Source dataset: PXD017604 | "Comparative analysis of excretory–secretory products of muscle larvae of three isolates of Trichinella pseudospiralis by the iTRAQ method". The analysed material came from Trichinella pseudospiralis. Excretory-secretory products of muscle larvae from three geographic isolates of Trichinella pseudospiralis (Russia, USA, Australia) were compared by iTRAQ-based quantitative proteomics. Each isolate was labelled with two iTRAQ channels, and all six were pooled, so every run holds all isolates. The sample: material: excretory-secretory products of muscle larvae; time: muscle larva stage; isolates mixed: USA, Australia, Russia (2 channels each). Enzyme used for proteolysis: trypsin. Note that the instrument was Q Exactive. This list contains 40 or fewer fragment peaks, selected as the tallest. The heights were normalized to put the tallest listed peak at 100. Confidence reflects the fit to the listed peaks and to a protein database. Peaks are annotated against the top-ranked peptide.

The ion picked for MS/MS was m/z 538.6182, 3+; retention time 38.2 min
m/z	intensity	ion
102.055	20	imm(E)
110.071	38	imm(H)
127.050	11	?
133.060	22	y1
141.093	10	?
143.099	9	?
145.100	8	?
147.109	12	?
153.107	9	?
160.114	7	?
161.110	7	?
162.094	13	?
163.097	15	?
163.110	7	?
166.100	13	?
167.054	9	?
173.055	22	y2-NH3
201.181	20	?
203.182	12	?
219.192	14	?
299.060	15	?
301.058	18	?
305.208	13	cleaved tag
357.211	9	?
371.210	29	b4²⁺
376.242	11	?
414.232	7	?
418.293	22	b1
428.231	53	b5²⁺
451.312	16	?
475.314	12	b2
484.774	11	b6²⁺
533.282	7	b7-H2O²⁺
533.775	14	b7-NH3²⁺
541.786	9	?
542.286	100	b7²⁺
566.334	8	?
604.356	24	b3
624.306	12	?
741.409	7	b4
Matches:
- [iTRAQ8plex]-LGEHNIDVLEGN	99%
Elemental formula: C62[13C]7H112N19[15N]O24; Error: -2.2 ppm; Intensity explained: 58%; From protein: Trypsin (P00761); Location: 58-69; Organism: Sus scrofa; Measured neutral mass: 1612.833 Da; Cleavage: one end was not made by the enzyme